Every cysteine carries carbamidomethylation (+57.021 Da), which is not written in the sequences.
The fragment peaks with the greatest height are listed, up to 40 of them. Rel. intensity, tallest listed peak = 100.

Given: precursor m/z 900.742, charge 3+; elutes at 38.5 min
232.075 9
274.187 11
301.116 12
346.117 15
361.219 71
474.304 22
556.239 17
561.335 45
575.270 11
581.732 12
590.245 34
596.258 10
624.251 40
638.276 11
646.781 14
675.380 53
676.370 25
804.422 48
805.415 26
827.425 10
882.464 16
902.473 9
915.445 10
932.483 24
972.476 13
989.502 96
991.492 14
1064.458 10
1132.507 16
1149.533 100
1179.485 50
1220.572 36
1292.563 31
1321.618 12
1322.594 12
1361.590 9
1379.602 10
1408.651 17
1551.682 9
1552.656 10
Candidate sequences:
1) NANWHPENTDLSTACGQENSISVR (almost certain)
Chemical formula: C110H170N36O42S | Intensity explained: 79% | Protein match: Lysyl oxidase family protein (OGH68_17655, A0ABY6IB94) | Protein positions: 475-498 | Precursor neutral mass: 2699.204 Da | Order not shown by the fragments: N1-T9, V23-R24
Fragment matches: {"232.08": "int AC", "274.19": "y2", "346.12": "int CGQ", "361.22": "y3", "474.30": "y4", "561.34": "y5", "575.27": "y10++", "581.73": "b10-NH3++", "590.25": "b10++", "638.28": "b11-NH3++", "646.78": "b11++", "675.38": "y6", "804.42": "y7", "932.48": "y8", "972.48": "y9-NH3", "989.50": "y9", "1064.46": "b9", "1132.51": "y10-NH3", "1149.53": "y10", "1179.49": "b10", "1220.57": "y11", "1292.56": "b11", "1321.62": "y12", "1361.59": "b12-H2O", "1379.60": "b12", "1408.65": "y13", "1551.68": "b14"}

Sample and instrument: Sample from Streptomyces peucetius subsp. caesius. The digestion used trypsin. The measurements used Q Exactive HF as the mass spectrometer and HCD for fragmentation.